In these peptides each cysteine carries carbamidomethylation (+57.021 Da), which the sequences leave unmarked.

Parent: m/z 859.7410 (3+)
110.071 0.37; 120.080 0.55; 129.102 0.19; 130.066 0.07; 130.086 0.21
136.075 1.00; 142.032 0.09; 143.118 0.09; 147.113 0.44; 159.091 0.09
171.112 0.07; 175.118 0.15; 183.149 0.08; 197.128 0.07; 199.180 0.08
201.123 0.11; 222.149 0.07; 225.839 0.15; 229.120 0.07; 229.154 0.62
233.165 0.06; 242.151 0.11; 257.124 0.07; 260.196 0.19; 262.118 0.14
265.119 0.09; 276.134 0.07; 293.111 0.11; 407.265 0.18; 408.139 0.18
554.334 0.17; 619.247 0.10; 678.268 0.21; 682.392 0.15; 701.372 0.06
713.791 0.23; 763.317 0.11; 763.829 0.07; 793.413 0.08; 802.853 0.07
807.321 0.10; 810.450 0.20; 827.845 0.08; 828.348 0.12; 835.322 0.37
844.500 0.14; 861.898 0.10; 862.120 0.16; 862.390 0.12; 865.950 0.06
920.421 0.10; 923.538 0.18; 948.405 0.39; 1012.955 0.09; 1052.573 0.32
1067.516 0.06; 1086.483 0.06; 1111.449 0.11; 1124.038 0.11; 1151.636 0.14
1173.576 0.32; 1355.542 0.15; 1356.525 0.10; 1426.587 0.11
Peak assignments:
ion	m/z
imm. F	120.080
y(1)-H2O	129.102
y(1)-NH3	130.086
imm. Y	136.075
internal AV-CO	143.118
y(1)	147.113
internal AV	171.112
internal VE-CO	201.123
internal VE	229.120
internal LQ	242.151
internal QQ	257.124
y(2)	260.196
internal YE-CO	265.119
internal QF	276.134
internal YE	293.111
y(3)	407.265
internal YED	408.139
y(4)	554.334
b(5)	619.247
b(11) 2+	678.268
y(5)	682.392
b(12) 2+	713.791
b(13) 2+	763.317
y(6)-NH3	793.413
y(6)	810.450
b(14) 2+	827.845
b(14) 2+ iso1	828.348
b(7)	835.322
y(7)	923.538
b(8)	948.405
y(8)	1052.573
y(9)	1151.636
b(11)	1355.542
b(12)	1426.587
Match: MN(+0.98)RTDSEIYEDAVELQQFFIK (0.95)
Elemental formula: C114H173N27O39S | Calculated mass: 2576.2105 Da | Precursor error: -3.6 ppm | Explained intensity: 64% | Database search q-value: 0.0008 | Protein match: Protein polybromo-1 (PBRM1, Q86U86) | Position in protein: 854-874 | Organism: Homo sapiens | Neutral mass: 2576.201 Da | Order not fixed by the main ion series: M1-D5, S6-E7, Y9-D11

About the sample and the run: Species of origin: Homo sapiens. Enzyme: trypsin. Instrument = Q Exactive; fragmentation = HCD.